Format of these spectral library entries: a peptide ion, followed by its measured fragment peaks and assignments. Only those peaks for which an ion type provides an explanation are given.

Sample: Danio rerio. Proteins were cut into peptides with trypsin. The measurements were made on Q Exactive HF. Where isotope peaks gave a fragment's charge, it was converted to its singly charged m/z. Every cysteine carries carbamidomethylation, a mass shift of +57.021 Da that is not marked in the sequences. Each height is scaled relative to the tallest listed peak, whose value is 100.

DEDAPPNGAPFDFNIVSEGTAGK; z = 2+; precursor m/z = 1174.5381
Mz = 245.076; rel_int = 2; ann = b2
Mz = 275.172; rel_int = 3; ann = y3
Mz = 309.156; rel_int = 5; ann = PPN internal
Mz = 360.105; rel_int = 8; ann = b3
Mz = 433.244; rel_int = 5; ann = y5
Mz = 437.216; rel_int = 10; ann = PPNGA internal
Mz = 528.195; rel_int = 3; ann = b5
Mz = 649.315; rel_int = 10; ann = y7
Mz = 748.383; rel_int = 8; ann = y8
Mz = 867.350; rel_int = 4; ann = b9
Mz = 1122.580; rel_int = 8; ann = y11
Mz = 1237.592; rel_int = 4; ann = y12
Mz = 1481.726; rel_int = 50; ann = y14
Mz = 1552.765; rel_int = 2; ann = y15
Mz = 1609.777; rel_int = 9; ann = y16
Mz = 1820.866; rel_int = 11; ann = y18
Mz = 1899.915; rel_int = 8; ann = y19-H2O
Mz = 1917.933; rel_int = 100; ann = y19
How sure: 99%